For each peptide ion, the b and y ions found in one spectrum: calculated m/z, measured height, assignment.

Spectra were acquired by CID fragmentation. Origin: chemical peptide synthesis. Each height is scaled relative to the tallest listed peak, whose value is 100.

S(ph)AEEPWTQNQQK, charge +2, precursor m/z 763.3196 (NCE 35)
239.04 2 b2
275.17 2 y2
368.09 11 b3
373.69 2 y6++
403.23 3 y3
466.73 3 y7++
497.13 15 b4
515.26 22 y8++
517.27 17 y4
579.78 30 y9++
594.18 3 b5
644.30 6 y10++
645.33 11 y5
746.38 34 y6
780.26 4 b6
881.31 3 b7
932.46 4 y7
1009.37 6 b8
1029.51 100 y8
1123.41 2 b9
1158.55 18 y9
1251.47 2 b10
1379.53 4 b11

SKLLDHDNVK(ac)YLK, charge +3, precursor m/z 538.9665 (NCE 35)
216.13 6 b2
260.20 1 y2
329.22 3 b3
347.70 2 b6++
405.21 4 b7++
423.26 3 y3
442.30 3 b4
461.26 1 y7++
462.23 3 b8++
511.77 3 b9++
529.79 30 y8++
557.33 2 b5
587.30 10 y9++
593.37 7 y4
596.82 4 b10++
643.84 23 y10++
678.35 11 b11++
692.43 4 y5
694.39 5 b6
700.38 100 y11++
734.89 6 b12++
764.43 1 y12++
806.48 5 y6
921.50 4 y7

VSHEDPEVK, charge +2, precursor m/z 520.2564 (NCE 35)
246.18 21 y2
324.17 5 b3
397.67 2 b7++
427.21 100 y7++
447.20 5 b8++
453.21 6 b4
470.72 30 y8++
472.28 89 y4
568.24 68 b5
587.30 7 y5
665.29 2 b6
716.35 21 y6
794.33 29 b7
853.41 4 y7
893.40 7 b8

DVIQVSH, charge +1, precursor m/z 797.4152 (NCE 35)
243.11 16 y2
328.19 33 b3
342.18 46 y3
456.25 80 b4
470.24 27 y4
555.31 100 b5
583.32 40 y5
642.35 42 b6
682.39 30 y6

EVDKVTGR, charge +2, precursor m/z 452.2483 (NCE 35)
232.14 25 y2
280.68 50 y5++
333.19 100 y3
338.19 38 y6++
387.73 50 y7++
432.26 100 y4
560.35 38 y5
571.31 25 b5
675.38 62 y6

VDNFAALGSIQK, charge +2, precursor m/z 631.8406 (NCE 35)
215.10 3 b2
275.17 4 y2
329.15 7 b3
388.26 7 y3
475.29 36 y4
476.21 22 b4
524.79 7 y10++
532.31 100 y5
547.25 18 b5
618.29 13 b6
645.39 46 y6
716.43 57 y7
731.37 26 b7
787.47 59 y8
788.39 33 b8
875.43 3 b9
934.54 11 y9
988.51 3 b10
1048.58 9 y10
1116.57 12 b11
1163.61 2 y11